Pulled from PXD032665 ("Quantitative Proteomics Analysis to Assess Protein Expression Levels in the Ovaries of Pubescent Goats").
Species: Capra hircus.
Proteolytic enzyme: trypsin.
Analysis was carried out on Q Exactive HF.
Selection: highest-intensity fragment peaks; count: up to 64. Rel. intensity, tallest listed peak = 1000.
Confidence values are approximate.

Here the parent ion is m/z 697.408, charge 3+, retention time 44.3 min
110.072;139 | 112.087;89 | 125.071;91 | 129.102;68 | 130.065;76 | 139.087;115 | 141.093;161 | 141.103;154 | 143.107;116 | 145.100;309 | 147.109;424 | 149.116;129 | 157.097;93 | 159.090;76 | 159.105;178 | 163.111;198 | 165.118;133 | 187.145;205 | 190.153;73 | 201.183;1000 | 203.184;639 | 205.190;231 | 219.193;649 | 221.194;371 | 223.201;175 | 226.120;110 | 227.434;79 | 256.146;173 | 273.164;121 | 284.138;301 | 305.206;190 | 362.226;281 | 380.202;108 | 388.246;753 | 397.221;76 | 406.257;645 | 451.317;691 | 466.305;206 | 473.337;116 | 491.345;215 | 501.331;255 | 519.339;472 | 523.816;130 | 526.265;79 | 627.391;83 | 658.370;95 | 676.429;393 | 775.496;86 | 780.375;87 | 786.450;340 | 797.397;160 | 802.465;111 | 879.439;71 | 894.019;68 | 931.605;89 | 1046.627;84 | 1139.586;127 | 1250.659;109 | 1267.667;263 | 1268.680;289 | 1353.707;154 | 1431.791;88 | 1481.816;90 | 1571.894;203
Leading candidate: [+304.2054]-TIPWLEDRVPQK[+304.2054] [99%]
Molecular formula: C82[13C]14H156N24[15N]2O25 | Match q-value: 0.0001 | Order not shown by the fragments: P3-W4, L5-E6, P10-Q11
Marked peaks:
| m/z | ion |
|---|---|
| 112.087 | R-NH3 immonium |
| 159.090 | W immonium |
| 388.246 | y4^2 |
| 397.221 | internal-IPW |
| 406.257 | b1 |
| 451.317 | y1 |
| 466.305 | y5^2 |
| 491.345 | a2 |
| 501.331 | b2-H2O |
| 519.339 | b2 |
| 523.816 | y6^2 |
| 526.265 | internal-PWLE |
| 658.370 | b8^2 |
| 676.429 | y3 |
| 775.496 | y4 |
| 786.450 | y10^2 |
| 797.397 | internal-PWLEDR |
| 802.465 | b4 |
| 931.605 | y5 |
| 1046.627 | y6 |
| 1571.894 | y10 |